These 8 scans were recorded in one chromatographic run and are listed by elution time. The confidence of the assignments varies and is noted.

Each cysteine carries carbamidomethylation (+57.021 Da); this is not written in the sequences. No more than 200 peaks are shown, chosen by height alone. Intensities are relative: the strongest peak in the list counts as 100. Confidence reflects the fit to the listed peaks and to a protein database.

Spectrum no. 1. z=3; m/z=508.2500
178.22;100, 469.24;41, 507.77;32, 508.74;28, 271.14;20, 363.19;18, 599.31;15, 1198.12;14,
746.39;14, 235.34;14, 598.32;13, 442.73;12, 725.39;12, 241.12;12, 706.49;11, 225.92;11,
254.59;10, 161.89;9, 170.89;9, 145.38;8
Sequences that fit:
#1 VK(gg)EDPDGEHARR (60%)
#2 anything else (40%)
Observed mass: 1521.728 Da
Peak assignments:
mz,ion
363.19,y6^2+
469.24,y8^2+
725.39,y6

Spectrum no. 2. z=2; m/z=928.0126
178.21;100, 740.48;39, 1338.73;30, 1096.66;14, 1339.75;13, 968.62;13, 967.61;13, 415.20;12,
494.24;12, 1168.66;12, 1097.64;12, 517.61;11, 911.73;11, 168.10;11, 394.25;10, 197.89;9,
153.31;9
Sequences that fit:
#1 AVFQANQENLPILK(gg)R (90%)
Formula: C82H135N25O24
Monoisotopic mass: 1854.0112 Da
Protein's organism: Homo sapiens
Observed mass: 1854.011 Da
Order taken from the database: A1-A5, N6-Q7, N9-L10, P11-R15
Peak assignments:
mz,ion
740.48,y5
967.61,y7
968.62,y7 M+1
1096.66,y8
1338.73,y10
1339.75,y10 M+1

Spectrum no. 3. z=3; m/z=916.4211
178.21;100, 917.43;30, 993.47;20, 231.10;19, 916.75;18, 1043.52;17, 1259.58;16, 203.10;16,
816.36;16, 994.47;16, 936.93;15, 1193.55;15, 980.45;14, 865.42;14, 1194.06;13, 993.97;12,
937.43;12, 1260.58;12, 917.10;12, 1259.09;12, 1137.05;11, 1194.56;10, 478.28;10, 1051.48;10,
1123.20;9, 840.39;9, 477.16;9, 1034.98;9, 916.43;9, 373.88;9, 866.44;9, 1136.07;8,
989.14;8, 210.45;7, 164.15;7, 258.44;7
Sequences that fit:
#1 TEMDWVLK(gg)HSGPNSADSANDGFVR (90%)
Formula: C116H175N35O41S
Monoisotopic mass: 2746.2405 Da
Protein's organism: Homo sapiens
Observed mass: 2746.241 Da
Order taken from the database: T1-E2, W5-V6, K8-S14, S17-D20, G21-R24
Peak assignments:
mz,ion
203.10,a2
231.10,b2
477.16,b4
478.28,y4
840.39,b14-NH3^2+
865.42,y8
936.93,y17^2+
937.43,y17^2+ M+1
980.45,y9
993.47,y18^2+
993.97,y18^2+ M+1
994.47,y18^2+ M+2
1051.48,y10
1136.07,y20^2+
1193.55,y21^2+
1194.06,y21^2+ M+1
1194.56,y21^2+ M+2
1259.09,y22^2+
1259.58,y22^2+ M+1

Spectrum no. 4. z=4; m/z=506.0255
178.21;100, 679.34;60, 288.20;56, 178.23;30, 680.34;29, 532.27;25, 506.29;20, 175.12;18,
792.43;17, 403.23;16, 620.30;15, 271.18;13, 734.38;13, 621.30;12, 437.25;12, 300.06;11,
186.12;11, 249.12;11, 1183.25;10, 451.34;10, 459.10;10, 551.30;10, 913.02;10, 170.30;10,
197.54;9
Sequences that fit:
#1 GKTPALK(gg)YQQLFEDIR (85%)
#2 GK(gg)TPALKYQQLFEDIR (15%)
The fragments leave the site open.
Formula: C91H145N25O27
Monoisotopic mass: 2020.0742 Da
Protein's organism: Homo sapiens
Observed mass: 2020.073 Da
Order taken from the database: G1-K2, T3-Q9
Peak assignments (first sequence):
mz,ion
175.12,y1
186.12,b2
271.18,y2-NH3
288.20,y2
403.23,y3
437.25,b5-H2O
532.27,y4
551.30,b9^2+
679.34,y5
680.34,y5 M+1
792.43,y6

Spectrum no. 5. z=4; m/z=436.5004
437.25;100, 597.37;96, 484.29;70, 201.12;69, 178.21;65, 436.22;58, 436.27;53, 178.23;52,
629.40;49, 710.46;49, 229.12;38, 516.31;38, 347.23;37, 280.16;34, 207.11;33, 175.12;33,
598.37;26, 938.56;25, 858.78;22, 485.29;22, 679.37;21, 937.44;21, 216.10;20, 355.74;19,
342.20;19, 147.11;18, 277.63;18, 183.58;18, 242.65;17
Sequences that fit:
#1 FSK(gg)SQLDIIIHSLK (90%)
Formula: C79H131N21O23
Monoisotopic mass: 1741.9727 Da
Protein's organism: Homo sapiens
Observed mass: 1741.972 Da
Order taken from the database: F1-L6, D7-I8, S12-L13
Peak assignments:
mz,ion
147.11,y1
201.12,int(SL)
207.11,a2
229.12,int(LD)
242.65,y4^2+
342.20,int(LDI)
347.23,y3
355.74,y6^2+
484.29,y4
485.29,y4 M+1
597.37,y5
710.46,y6
938.56,y8

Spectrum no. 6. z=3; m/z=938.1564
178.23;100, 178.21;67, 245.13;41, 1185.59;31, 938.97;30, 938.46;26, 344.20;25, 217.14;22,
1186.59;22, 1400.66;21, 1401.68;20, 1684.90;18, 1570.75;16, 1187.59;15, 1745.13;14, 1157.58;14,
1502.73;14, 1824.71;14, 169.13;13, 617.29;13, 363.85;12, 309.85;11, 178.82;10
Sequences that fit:
#1 IMVVGSTINDVLAVNTPK(gg)DAAQQDAK (45%)
#2 IMVVGSTINDVLAVNTPKDAAQQDAK(gg) (15%)
#3 anything else (40%)
The fragments leave the site open.
Observed mass: 2811.447 Da
Peak assignments (first sequence):
mz,ion
217.14,a2
245.13,b2
344.20,b3
1185.59,y10
1186.59,y10 M+1
1187.59,y10 M+2
1400.66,y12
1570.75,y14

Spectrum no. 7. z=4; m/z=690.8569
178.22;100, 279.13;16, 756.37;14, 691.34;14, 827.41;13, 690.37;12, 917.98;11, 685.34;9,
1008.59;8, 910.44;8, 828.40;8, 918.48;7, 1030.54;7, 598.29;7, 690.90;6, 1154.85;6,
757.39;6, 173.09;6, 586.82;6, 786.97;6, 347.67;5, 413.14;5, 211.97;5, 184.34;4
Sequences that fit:
#1 TAIGK(gg)AGYTDKVVIGMDVAASEFFR (45%)
#2 TAIGKAGYTDK(gg)VVIGMDVAASEFFR (40%)
The fragments leave the site open.
Protein's organism: Homo sapiens
Observed mass: 2759.398 Da
Peak assignments (first sequence):
mz,ion
173.09,b2
598.29,y4
685.34,y5
756.37,y6
827.41,y7
917.98,b17^2+
918.48,b17^2+ M+1

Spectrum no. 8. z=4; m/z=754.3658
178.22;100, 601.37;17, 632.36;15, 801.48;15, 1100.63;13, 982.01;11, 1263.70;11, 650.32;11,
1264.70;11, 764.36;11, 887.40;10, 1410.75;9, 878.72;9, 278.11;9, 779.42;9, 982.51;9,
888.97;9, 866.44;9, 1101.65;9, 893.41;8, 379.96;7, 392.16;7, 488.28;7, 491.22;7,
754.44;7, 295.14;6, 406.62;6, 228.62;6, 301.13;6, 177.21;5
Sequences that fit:
#1 KYGETANECGEAFFFYGK(gg)SLLELAR (90%)
Formula: C136H200N34O42S
Monoisotopic mass: 3013.4280 Da
Protein's organism: Homo sapiens
Observed mass: 3013.434 Da
Order taken from the database: K1-A6, C9-F13, G17-K18, S19-L20, E22-R25
Peak assignments:
mz,ion
488.28,y4
601.37,y5
632.36,y10^2+
650.32,b6
764.36,b7
779.42,y12^2+
801.48,y7
893.41,b8
1100.63,y9
1263.70,y10
1264.70,y10 M+1
1410.75,y11

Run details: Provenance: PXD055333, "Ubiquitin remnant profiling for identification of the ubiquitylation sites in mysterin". Sample: Homo sapiens. The sample: strain: HEK293T; material: cells; genotype: mysterin wild type overexpression; extract: K-ε-GG ubiquitin remnant peptide enrichment. Cleaved with trypsin. Spectra were acquired by HCD fragmentation; the instrument was Orbitrap Fusion Lumos.